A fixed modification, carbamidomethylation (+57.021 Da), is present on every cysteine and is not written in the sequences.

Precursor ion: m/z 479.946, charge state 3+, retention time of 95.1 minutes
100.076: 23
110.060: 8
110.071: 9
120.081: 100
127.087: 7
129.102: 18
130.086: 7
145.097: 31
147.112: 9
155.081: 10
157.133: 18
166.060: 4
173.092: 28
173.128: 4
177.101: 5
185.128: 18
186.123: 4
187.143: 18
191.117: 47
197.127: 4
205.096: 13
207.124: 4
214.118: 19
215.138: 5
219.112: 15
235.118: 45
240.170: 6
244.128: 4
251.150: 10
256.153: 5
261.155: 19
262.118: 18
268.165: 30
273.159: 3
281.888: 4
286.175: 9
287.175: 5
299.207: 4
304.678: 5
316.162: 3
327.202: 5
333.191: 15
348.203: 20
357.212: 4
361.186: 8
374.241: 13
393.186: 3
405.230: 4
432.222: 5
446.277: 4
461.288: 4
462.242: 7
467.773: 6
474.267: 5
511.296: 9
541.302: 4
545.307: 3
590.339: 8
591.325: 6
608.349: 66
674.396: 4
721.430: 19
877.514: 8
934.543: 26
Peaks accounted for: 147.112 = y1+, 261.155 = y2+, 374.241 = y3+, 511.296 = y4+, 256.153 = y4++, 608.349 = y5+, 304.678 = y5++, 721.430 = y6+, 877.514 = y8+, 934.543 = y9+, 467.773 = y9++, 173.092 = b2+, 286.175 = b3+, 357.212 = b4+, 129.102 = y1-H2O+, 130.086 = y1-NH3+, 244.128 = y2-NH3+, 591.325 = y5-NH3+, 155.081 = b2-H2O+, 268.165 = b3-H2O+, 145.097 = a2+, 474.267 = precursor-NH3+++, 157.133 = internal-IA-CO, 177.101 = internal-FG-CO, 185.128 = internal-IA, 187.143 = internal-TI-CO, 191.117 = internal-AF-CO, 197.127 = internal-TI-H2O, 205.096 = internal-FG, 207.124 = internal-PH-CO, 214.118 = internal-GGV, 215.138 = internal-TI, 219.112 = internal-AF, 235.118 = internal-PH, 251.150 = internal-HI, 262.118 = internal-FGG, 327.202 = internal-GGVL, 348.203 = internal-LPH, 361.186 = internal-FGGV, 461.288 = internal-LPHI, 462.242 = internal-PHIN, 110.071 = imm H, 120.081 = imm F
Possible identities:
1. ATIAFGGVLPHINK - 99%
Calculated mass: 1436.8140 Da; Matched intensity: 85%; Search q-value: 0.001; Source protein: Histone H2A (DASC09_001160, A0AAV5QDZ8)

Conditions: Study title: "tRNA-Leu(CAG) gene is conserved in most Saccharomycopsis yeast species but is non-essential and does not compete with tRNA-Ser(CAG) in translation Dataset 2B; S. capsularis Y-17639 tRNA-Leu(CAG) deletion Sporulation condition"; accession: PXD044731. Sample from Saccharomycopsis capsularis. Sample conditions: strain: NRRL Y-17639; genotype: tRNA-Leu(CAG) deletion; material: cells; treatment: sporulation condition; medium: YM agar; time: 24 days at 25 °C. The protease used was trypsin. Precursors were fragmented using HCD; instrument: Q Exactive.